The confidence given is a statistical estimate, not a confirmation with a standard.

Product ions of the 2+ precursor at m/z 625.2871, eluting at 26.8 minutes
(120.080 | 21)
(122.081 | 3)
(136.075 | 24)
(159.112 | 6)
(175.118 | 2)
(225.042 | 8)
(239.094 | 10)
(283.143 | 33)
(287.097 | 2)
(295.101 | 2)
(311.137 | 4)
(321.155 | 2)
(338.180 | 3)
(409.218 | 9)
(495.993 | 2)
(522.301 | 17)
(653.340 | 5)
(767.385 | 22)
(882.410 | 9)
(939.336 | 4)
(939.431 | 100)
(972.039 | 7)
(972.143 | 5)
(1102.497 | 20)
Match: FYGDNMLAYR
Certainty: high
Monoisotopic mass: 1248.5597 Da | Precursor mass error: -0.1 ppm | Intensity explained: 85% | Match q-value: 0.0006 | Order taken from the database: none
Peak annotations:
imm. F	120.080
imm. Y	136.075
y1	175.118
a2	283.143
internal GDN	287.097
b2	311.137
y2-NH3	321.155
y2	338.180
y3	409.218
y4	522.301
y5	653.340
y6	767.385
y7	882.410
y8	939.431
y9	1102.497

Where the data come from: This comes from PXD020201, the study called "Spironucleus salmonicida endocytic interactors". This sample is of Spironucleus salmonicida origin. Conditions of this sample: extract: native anti-HA co-immunoprecipitation eluate. Enzyme used for proteolysis: trypsin. Which instrument? Orbitrap Fusion Lumos.